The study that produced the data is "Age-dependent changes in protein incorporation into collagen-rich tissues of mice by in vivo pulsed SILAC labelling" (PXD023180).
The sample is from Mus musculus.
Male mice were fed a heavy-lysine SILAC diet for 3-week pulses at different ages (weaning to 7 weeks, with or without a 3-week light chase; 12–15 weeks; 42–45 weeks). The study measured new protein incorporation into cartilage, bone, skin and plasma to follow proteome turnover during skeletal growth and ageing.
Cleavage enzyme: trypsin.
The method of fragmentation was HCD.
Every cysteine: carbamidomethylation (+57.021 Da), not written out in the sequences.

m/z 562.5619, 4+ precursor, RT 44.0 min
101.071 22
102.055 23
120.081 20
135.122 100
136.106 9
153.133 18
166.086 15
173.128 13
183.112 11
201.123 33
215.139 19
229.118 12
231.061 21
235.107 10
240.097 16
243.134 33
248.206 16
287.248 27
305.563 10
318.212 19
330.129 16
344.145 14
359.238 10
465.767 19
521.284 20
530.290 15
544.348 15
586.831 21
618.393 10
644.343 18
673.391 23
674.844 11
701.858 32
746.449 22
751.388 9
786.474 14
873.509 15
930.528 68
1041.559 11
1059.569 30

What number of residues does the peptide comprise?
The peptide is 19 residues long.

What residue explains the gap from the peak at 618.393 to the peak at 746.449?
Observed difference: 128.056. Matching residue: glutamine (Q). Residue mass: 128.059.

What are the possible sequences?
IK(+6)LEQQVDDLEGSLEQEK(+6)K(+6)
ID confidence: confident, 99%
Runners-up: none close

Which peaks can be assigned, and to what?
ion	m/z
Imm-Q	101.071
Imm-E	102.055
y1-H2O	135.122
y1-NH3	136.106
y1	153.133
internal SL-CO	173.128
internal SL-H2O	183.112
internal SL	201.123
internal LE-CO	215.139
internal DL	229.118
internal DD	231.061
internal LE	243.134
b2	248.206
y2	287.248
internal VDD	330.129
internal DDL	344.145
y8 2+	465.767
y9-H2O 2+	521.284
y9 2+	530.290
y4	544.348
y10 2+	586.831
b5	618.393
y11 2+	644.343
y5	673.391
y12 2+	701.858
b6	746.449
y13 2+	751.388
y6	786.474
y7	873.509
y8	930.528
y9-H2O	1041.559
y9	1059.569